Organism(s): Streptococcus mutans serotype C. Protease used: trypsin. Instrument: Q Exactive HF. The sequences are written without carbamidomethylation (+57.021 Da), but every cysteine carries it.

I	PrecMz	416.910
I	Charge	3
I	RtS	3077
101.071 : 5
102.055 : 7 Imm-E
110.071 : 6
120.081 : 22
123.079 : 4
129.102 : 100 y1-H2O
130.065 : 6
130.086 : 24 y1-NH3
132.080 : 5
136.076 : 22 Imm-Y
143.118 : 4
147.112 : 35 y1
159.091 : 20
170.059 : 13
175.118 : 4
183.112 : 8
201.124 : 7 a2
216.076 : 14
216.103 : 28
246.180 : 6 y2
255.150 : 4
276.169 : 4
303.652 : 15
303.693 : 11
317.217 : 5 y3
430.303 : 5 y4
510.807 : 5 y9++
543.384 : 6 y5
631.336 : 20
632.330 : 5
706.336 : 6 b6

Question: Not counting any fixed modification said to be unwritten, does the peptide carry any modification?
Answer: None to report.

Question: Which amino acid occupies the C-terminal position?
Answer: Lysine, i.e. K.

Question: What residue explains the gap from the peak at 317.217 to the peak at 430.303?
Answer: The match is leucine or isoleucine (L/I): gap 113.086, residue mass 113.084.

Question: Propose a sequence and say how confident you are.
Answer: LDGEKYLIAVK, 0.99

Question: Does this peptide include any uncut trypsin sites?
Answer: The sequence shows 1: after K5.

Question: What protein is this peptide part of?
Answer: P-type Ca(2+) transporter (IGS65_004415, A0AAX1K4V7), residues 436 to 446.

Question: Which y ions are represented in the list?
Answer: y1, y2, y3, y4, y5 and y9.